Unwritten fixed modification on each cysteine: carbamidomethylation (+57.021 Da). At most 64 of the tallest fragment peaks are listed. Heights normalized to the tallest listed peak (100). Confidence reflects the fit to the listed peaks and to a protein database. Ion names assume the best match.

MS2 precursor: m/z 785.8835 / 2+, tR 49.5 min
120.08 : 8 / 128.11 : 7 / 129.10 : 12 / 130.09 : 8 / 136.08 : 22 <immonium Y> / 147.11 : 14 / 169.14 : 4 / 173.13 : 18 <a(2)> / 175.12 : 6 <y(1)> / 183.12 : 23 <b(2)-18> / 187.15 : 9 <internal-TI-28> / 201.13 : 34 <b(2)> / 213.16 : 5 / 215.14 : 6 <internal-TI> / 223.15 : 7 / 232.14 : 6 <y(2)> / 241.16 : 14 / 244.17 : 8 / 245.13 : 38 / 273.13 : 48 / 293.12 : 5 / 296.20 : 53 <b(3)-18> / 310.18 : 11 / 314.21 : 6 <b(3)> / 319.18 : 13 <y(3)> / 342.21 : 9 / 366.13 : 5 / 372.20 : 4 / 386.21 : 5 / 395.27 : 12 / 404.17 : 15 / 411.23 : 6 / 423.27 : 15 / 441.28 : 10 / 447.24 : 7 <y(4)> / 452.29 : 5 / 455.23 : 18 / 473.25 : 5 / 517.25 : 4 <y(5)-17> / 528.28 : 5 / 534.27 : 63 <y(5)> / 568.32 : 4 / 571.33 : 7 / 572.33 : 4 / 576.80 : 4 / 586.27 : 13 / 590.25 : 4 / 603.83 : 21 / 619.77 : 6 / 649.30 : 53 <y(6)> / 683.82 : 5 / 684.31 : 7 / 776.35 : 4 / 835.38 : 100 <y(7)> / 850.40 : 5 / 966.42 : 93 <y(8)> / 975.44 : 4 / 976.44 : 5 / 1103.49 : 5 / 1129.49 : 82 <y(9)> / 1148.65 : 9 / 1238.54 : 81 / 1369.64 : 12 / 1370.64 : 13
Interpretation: VTIKYMWDSQSGR
Assignment confidence: 0.99
Competing matches: -
Mods: none
Molecular formula: C69H107N19O21S
Theoretical neutral mass: 1569.7610 Da
Mass error: -5.4 ppm
Bonds covered: 11 of 12
Precursor neutral mass: 1569.752 Da
Residues the ladder does not order: V1-T2

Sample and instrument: Origin (species): Homo sapiens. Proteolysis: trypsin. Fragmentation by HCD.